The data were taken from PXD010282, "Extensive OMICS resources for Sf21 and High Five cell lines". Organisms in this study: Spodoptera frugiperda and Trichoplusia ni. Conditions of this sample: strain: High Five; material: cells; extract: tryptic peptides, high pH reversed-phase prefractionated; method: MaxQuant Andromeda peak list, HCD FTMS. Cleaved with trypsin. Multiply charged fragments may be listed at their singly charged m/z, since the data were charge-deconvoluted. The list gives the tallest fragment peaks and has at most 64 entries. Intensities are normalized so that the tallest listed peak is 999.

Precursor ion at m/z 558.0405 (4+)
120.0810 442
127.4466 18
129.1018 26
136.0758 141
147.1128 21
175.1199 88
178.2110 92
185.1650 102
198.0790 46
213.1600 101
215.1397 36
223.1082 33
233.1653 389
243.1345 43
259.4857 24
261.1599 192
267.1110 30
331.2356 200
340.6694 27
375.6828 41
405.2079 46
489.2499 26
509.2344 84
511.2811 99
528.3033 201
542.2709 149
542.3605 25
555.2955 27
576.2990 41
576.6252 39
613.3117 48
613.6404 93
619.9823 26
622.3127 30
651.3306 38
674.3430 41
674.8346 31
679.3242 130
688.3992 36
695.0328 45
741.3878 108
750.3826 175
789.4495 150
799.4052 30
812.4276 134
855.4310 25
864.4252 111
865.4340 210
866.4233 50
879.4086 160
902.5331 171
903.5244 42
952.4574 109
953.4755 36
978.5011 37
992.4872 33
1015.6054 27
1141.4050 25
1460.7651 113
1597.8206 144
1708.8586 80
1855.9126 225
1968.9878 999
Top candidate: FLIEEHLQNILEAHHTER
Match confidence: 99%
Matched intensity: 54%
Cleavages seen: 13 of 17
Source protein: Nuclear cap-binding protein subunit 1 (LOC113503615, A0A7E5WMW3)
Protein's organism: Trichoplusia ni
Residues whose order the peaks leave open: F1-L2, Q8-I10, T16-E17
Peak labels:
120.0810 442 immonium F
127.4466 18 unassigned
129.1018 26 unassigned
136.0758 141 unassigned
147.1128 21 unassigned
175.1199 88 y1
178.2110 92 unassigned
185.1650 102 unassigned
198.0790 46 unassigned
213.1600 101 unassigned
215.1397 36 IE-CO internal
223.1082 33 unassigned
233.1653 389 a2
243.1345 43 IE internal
259.4857 24 unassigned
261.1599 192 b2
267.1110 30 EH internal
331.2356 200 unassigned
340.6694 27 unassigned
375.6828 41 y6^2+
405.2079 46 y3
489.2499 26 unassigned
509.2344 84 IEEH internal
511.2811 99 unassigned
528.3033 201 unassigned
542.2709 149 y4
542.3605 25 unassigned
555.2955 27 unassigned
576.2990 41 y14^3+
576.6252 39 unassigned
613.3117 48 unassigned
613.6404 93 unassigned
619.9823 26 unassigned
622.3127 30 unassigned
651.3306 38 unassigned
674.3430 41 y11^2+
674.8346 31 unassigned
679.3242 130 y5
688.3992 36 unassigned
695.0328 45 unassigned
741.3878 108 unassigned
750.3826 175 unassigned
789.4495 150 unassigned
799.4052 30 y13^2+
812.4276 134 unassigned
855.4310 25 y14-NH3^2+
864.4252 111 unassigned
865.4340 210 unassigned
866.4233 50 unassigned
879.4086 160 y7
902.5331 171 unassigned
903.5244 42 unassigned
952.4574 109 unassigned
953.4755 36 unassigned
978.5011 37 unassigned
992.4872 33 y8
1015.6054 27 unassigned
1141.4050 25 unassigned
1460.7651 113 y12
1597.8206 144 y13
1708.8586 80 y14-H2O
1855.9126 225 y15
1968.9878 999 y16